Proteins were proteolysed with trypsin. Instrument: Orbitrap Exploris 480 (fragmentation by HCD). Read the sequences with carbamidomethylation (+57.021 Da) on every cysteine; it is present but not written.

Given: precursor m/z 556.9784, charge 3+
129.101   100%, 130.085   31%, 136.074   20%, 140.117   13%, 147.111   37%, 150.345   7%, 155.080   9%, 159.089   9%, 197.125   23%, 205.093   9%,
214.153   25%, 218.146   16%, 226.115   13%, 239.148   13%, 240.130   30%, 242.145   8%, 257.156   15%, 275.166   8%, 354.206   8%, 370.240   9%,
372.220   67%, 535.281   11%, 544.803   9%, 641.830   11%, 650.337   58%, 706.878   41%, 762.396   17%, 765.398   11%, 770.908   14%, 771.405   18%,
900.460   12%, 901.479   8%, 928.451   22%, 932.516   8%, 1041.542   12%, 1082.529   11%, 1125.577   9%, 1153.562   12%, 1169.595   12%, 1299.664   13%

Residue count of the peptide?
Number of residues: 14.

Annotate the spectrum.
- y1 +K, 147.111
- y2 +A, 218.146
- y3 +G, 275.166
- y4 +P, 372.220
- y5 +Y, 535.281
- y11, 1299.664
- y11++, 650.337
- y12++ +I, 706.878
- y13++ +Q, 770.908
- b2 +KQ, 257.156
- b3 +I, 370.240
- y1-H2O, 129.101
- y1-NH3, 130.085
- y4-H2O, 354.206
- y11-NH3++, 641.830
- y13-NH3++, 762.396
- b2-H2O, 239.148
- b2-NH3, 240.130
- internal PG, 155.080
- internal QI-CO, 214.153
- internal PGA, 226.115
- internal QI, 242.145
- internal PDRPLW, 765.398
- imm Y, 136.074
- imm W, 159.089
- y13++ 13C, 771.405

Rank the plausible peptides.
KQIPDRPLWYPGAK
Est. probability: 0.99

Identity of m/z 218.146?
m/z 218.146 is assigned as y2, that is, the last 2 residues (AK), charge 1+.